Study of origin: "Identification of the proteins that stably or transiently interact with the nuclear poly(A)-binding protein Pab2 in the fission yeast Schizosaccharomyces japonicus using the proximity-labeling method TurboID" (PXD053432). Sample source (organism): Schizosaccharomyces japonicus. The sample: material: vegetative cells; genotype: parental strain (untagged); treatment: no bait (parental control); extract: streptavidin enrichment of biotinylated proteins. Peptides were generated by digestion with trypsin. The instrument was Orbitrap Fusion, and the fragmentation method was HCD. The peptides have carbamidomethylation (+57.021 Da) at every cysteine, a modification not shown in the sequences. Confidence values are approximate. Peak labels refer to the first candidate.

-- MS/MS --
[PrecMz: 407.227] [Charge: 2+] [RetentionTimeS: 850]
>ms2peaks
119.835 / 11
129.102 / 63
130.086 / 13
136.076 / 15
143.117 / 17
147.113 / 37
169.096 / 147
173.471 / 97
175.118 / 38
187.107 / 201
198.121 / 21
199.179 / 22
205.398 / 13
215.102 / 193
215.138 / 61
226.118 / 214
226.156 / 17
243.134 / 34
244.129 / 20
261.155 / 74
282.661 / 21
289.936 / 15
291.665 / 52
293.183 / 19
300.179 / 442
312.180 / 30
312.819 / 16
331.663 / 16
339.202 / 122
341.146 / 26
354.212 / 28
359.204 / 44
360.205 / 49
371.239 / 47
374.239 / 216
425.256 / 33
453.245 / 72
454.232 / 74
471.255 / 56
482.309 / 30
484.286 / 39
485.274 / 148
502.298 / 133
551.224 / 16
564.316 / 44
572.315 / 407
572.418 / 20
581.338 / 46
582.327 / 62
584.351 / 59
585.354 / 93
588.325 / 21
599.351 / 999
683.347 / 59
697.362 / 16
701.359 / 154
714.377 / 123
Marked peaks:
ion	m/z
y(1) +K	147.11
y(2) +N	261.16
y(3) +L	374.24
y(4) +Q	502.30
y(5) +P	599.35
y(5)++	300.18
y(6) +D	714.38
b(2) +VD	215.10
y(1)-H2O	129.10
y(1)-NH3	130.09
y(2)-NH3	244.13
y(4)-H2O	484.29
y(4)-NH3	485.27
y(5)-NH3	582.33
y(5)-NH3++	291.67
a(2)	187.11
int. PQ	226.12
int. PQL	339.20
int. DPQ	341.15
int. PQLN	453.25
int. DPQL	454.23
Ranking:
1. VDPQLNK (confidence 99%)
PTMs: none | Monoisotopic mass: 812.4392 Da | Share of listed intensity explained: 64% | Bond coverage: 6 of 6 | Observed mass: 812.439 Da | Order taken from the database: none